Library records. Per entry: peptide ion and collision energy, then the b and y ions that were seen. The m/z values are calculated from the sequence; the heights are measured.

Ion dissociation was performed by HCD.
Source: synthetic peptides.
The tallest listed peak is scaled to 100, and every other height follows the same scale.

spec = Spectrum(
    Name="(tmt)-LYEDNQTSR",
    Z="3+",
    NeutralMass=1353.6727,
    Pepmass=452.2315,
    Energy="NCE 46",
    m_z=np.array([175.119, 262.151, 363.199, 491.257, 506.318, 605.300, 635.360, 720.327, 750.387]),
    intensity=np.array([91, 62, 50, 23, 100, 42, 6, 11, 7]),
    ion=["y1", "y2", "y3", "y4", "b2", "y5", "b3", "y6", "b4"]
)

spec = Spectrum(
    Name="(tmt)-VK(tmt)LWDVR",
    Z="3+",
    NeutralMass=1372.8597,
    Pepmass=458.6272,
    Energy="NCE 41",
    m_z=np.array([175.119, 274.187, 329.239, 343.752, 389.214, 400.294, 493.334, 550.847, 575.294, 688.378]),
    intensity=np.array([39, 100, 9, 9, 1, 7, 4, 18, 1, 1]),
    ion=["y1", "y2", "b1", "b2 2+", "y3", "b3 2+", "b4 2+", "b5 2+", "y4", "y5"]
)

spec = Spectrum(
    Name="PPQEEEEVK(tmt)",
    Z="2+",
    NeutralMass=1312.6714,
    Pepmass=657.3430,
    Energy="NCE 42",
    m_z=np.array([195.113, 323.171, 376.276, 452.214, 475.344, 581.257, 604.387, 608.817, 710.299, 733.429, 839.342, 862.472, 991.515, 1119.573]),
    intensity=np.array([14, 13, 100, 11, 50, 12, 34, 9, 5, 33, 7, 32, 48, 11]),
    ion=["b2", "b3", "y1", "b4", "y2", "b5", "y3", "y8 2+", "b6", "y4", "b7", "y5", "y6", "y7"]
)

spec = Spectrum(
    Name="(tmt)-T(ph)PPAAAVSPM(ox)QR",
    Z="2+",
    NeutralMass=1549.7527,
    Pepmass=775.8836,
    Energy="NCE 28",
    m_z=np.array([175.119, 411.184, 547.266, 570.795, 634.298, 733.366, 804.403, 875.440, 917.469, 1043.530, 1140.583]),
    intensity=np.array([2, 100, 2, 8, 2, 1, 2, 1, 2, 2, 52]),
    ion=["y1", "b1", "y4", "y11 2+", "y5", "y6", "y7", "y8", "b7", "y10", "y11"]
)

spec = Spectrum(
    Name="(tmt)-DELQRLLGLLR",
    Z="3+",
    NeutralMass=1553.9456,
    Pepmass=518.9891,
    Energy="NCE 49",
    m_z=np.array([175.119, 286.200, 288.203, 345.197, 401.287, 436.245, 458.309, 474.240, 492.787, 549.329, 571.393, 577.840, 587.324, 605.885, 634.382, 684.477, 715.382]),
    intensity=np.array([100, 2, 8, 58, 4, 14, 29, 88, 6, 2, 20, 7, 33, 3, 2, 11, 12]),
    ion=["y1", "y5 2+", "y2", "b1", "y3", "b5 2+", "y4", "b2", "b6 2+", "b7 2+", "y5", "b8 2+", "b3", "y10 2+", "b9 2+", "y6", "b4"]
)

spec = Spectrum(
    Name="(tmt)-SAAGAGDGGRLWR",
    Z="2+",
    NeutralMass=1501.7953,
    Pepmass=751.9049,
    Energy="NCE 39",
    m_z=np.array([175.119, 317.202, 361.198, 372.717, 388.239, 459.276, 474.282, 515.267, 516.298, 522.770, 571.809, 587.335, 593.807, 630.383, 644.357, 664.849, 687.405, 744.426, 759.383, 816.405, 873.426, 916.475, 987.512, 1044.533, 1328.691]),
    intensity=np.array([53, 47, 12, 11, 41, 31, 13, 19, 19, 3, 5, 19, 4, 3, 10, 33, 9, 64, 100, 4, 5, 4, 7, 5, 16]),
    ion=["y1", "b1", "y2", "y6 2+", "b2", "b3", "y3", "b10 2+", "b4", "y10 2+", "b11 2+", "b5", "y12 2+", "y4", "b6", "b12 2+", "y5", "y6", "b7", "b8", "b9", "y8", "y9", "y10", "b12"]
)

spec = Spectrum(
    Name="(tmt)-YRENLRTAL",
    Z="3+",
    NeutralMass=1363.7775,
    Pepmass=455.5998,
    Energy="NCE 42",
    m_z=np.array([132.102, 203.139, 275.171, 339.692, 393.234, 396.714, 453.256, 460.288, 678.377, 687.415, 792.420, 816.457, 905.504]),
    intensity=np.array([98, 30, 43, 27, 73, 100, 57, 55, 9, 27, 14, 25, 14]),
    ion=["y1", "y2", "b2 2+", "b3 2+", "b1", "b4 2+", "b5 2+", "y4", "b3", "y6", "b4", "y7", "b5"]
)

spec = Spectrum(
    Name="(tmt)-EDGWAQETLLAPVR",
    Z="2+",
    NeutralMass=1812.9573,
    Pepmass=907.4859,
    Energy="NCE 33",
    m_z=np.array([175.119, 274.187, 359.213, 371.240, 442.277, 474.240, 531.261, 555.361, 668.445, 717.341, 769.493, 788.378, 916.436, 1026.594, 1045.479, 1097.631, 1146.526, 1259.611, 1283.711, 1340.732, 1372.695, 1443.732, 1455.759]),
    intensity=np.array([39, 2, 34, 32, 21, 100, 16, 8, 5, 20, 16, 16, 10, 8, 9, 11, 8, 7, 3, 21, 6, 5, 6]),
    ion=["y1", "y2", "b1", "y3", "y4", "b2", "b3", "y5", "y6", "b4", "y7", "b5", "b6", "y9", "b7", "y10", "b8", "b9", "y11", "y12", "b10", "b11", "y13"]
)

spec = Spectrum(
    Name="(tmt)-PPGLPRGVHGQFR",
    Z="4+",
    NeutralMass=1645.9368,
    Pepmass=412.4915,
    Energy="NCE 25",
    m_z=np.array([175.119, 254.137, 322.187, 322.667, 327.223, 351.862, 380.900, 389.556, 399.907, 424.276, 440.914, 442.593, 450.246, 452.782, 478.762, 481.297, 491.616, 502.316, 507.267, 527.289, 570.846, 583.831, 594.381, 599.356, 612.341, 644.326, 660.868, 663.386, 800.416]),
    intensity=np.array([7, 2, 13, 10, 2, 8, 34, 1, 9, 2, 2, 7, 12, 7, 1, 43, 2, 100, 72, 50, 15, 2, 6, 5, 9, 3, 22, 1, 2]),
    ion=["y1", "y4 2+", "y2", "y5 2+", "b1", "y9 3+", "b9 3+", "y10 3+", "b10 3+", "b2", "y12 3+", "b11 3+", "y3", "b7 2+", "y8 2+", "b3", "b12 3+", "b8 2+", "y4", "y9 2+", "b9 2+", "y10 2+", "b4", "b10 2+", "y11 2+", "y5", "y12 2+", "b11 2+", "y7"]
)

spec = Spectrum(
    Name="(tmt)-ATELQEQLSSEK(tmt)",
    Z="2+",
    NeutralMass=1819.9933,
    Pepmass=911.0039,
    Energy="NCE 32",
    m_z=np.array([301.207, 376.276, 402.255, 505.318, 531.298, 592.350, 644.382, 679.382, 772.440, 792.466, 901.483, 920.525, 1029.541, 1049.568, 1142.625, 1177.626, 1229.657, 1290.710, 1316.690, 1419.753, 1445.732, 1520.801]),
    intensity=np.array([53, 75, 31, 25, 100, 43, 60, 77, 56, 47, 58, 41, 52, 43, 33, 33, 16, 27, 4, 11, 15, 21]),
    ion=["b1", "y1", "b2", "y2", "b3", "y3", "b4", "y4", "b5", "y5", "b6", "y6", "b7", "y7", "b8", "y8", "b9", "y9", "b10", "y10", "b11", "y11"]
)